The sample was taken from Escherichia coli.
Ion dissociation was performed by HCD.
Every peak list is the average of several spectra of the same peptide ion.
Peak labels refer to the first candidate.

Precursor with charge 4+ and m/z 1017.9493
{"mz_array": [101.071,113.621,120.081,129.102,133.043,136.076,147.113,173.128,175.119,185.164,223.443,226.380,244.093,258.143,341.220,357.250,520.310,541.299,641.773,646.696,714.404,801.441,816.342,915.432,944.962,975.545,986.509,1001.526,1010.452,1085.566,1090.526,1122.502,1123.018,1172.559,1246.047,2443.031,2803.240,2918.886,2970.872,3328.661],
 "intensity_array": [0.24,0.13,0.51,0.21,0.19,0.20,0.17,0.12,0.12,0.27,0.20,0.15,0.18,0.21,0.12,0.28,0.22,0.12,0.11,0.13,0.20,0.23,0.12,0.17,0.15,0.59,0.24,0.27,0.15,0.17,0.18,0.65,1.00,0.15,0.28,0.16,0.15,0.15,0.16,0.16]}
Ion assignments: 147.11 = y1; 714.40 = y6; 801.44 = y7; 986.51 = y9; 1085.57 = y10; 1122.50 = y21 2+; 1246.05 = y23 2+; 341.22 = b3; 541.30 = b5; 915.43 = b9; 129.10 = y1-H2O; 258.14 = y2-H2O; 1090.53 = y21-CH4SO 2+; 185.16 = a2; 244.09 = GAD internal; 101.07 = Q immonium; 120.08 = F immonium; 133.04 = C(cam) immonium; 1123.02 = y21 2+ iso1
Candidate: LVQEAGADMIEC[Carbamidomethyl]NFSC[Carbamidomethyl]PQMTSHAM[Oxidation]GSDVGQSPELVEK (0.50) or LVQEAGADMIEC[Carbamidomethyl]NFSC[Carbamidomethyl]PQM[Oxidation]TSHAMGSDVGQSPELVEK (0.35)
Protein match: NAD-dependent dihydropyrimidine dehydrogenase subunit PreA (preA, P25889)